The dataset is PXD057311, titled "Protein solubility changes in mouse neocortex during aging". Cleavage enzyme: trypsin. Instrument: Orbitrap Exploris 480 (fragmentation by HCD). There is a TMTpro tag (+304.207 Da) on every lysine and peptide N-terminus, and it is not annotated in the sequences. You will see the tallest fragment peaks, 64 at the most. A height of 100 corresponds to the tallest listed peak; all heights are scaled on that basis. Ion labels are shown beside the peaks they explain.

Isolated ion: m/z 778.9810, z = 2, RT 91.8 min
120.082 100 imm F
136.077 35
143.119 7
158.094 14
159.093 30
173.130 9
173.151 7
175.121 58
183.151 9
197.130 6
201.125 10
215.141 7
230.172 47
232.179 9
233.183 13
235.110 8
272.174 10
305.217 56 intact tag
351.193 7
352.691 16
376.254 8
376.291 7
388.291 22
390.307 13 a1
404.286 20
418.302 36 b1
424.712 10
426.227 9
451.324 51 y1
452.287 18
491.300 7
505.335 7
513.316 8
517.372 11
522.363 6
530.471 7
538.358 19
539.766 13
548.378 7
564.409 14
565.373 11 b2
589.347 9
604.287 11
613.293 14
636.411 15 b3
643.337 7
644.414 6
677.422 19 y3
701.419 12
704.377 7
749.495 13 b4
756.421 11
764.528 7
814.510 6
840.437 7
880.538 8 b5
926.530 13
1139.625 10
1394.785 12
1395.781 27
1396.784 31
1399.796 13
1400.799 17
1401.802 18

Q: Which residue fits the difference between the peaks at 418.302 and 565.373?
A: A gap of 147.071 fits phenylalanine (F), residue mass 147.068.

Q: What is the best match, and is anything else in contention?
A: IFALMPEK, 0.99